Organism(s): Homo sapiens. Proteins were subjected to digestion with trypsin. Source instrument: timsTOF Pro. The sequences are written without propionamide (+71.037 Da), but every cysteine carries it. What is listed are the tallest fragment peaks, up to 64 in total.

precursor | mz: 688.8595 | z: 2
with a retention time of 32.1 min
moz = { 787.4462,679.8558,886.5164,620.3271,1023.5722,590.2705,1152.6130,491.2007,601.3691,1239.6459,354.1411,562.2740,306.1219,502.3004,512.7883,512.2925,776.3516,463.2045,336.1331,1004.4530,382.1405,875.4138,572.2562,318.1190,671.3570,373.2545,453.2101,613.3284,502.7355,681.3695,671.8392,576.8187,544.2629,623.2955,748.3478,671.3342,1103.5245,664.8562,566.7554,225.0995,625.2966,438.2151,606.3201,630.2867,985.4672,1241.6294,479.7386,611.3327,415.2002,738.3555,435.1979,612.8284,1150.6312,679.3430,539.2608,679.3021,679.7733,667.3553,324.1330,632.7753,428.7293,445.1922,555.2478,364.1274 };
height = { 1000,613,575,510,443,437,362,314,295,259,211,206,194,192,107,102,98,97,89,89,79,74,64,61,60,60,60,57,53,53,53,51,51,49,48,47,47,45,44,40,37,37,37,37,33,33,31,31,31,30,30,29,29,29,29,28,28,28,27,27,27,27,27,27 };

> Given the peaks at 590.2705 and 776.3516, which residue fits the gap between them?
The residue matching the gap of 186.0811 is tryptophan (W), residue mass 186.0793.

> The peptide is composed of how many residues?
Its length is 11 residues.

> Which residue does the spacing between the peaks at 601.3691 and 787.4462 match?
The spacing of 186.0771 matches tryptophan (W), whose residue mass is 186.0793.

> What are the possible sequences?
HSEHVWVEVVR (0.99)

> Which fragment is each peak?
373.2545 y3; 502.3004 y4; 601.3691 y5; 787.4462 y6; 886.5164 y7; 1023.5722 y8; 512.2925 y8 2+; 1152.6130 y9; 576.8187 y9 2+; 1239.6459 y10; 620.3271 y10 2+; 225.0995 b2; 354.1411 b3; 491.2007 b4; 590.2705 b5; 776.3516 b6; 875.4138 b7; 438.2151 b7 2+; 1004.4530 b8; 502.7355 b8 2+; 1103.5245 b9; 611.3327 y10-H2O 2+; 336.1331 b3-H2O; 572.2562 b5-H2O; 463.2045 a4; 562.2740 a5; 679.8558 p-H2O 2+; 415.2002 internal-WVE; 453.2101 internal-SEHV

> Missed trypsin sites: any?
It has none.

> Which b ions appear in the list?
b2, b3, b4, b5, b6, b7, b8 and b9.

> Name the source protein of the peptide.
Protein-arginine deiminase type-2 (PADI2, Q9Y2J8), residues 44 to 54.

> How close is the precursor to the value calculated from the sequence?
That is an error of +3.5 ppm, since the calculated m/z is 688.8571.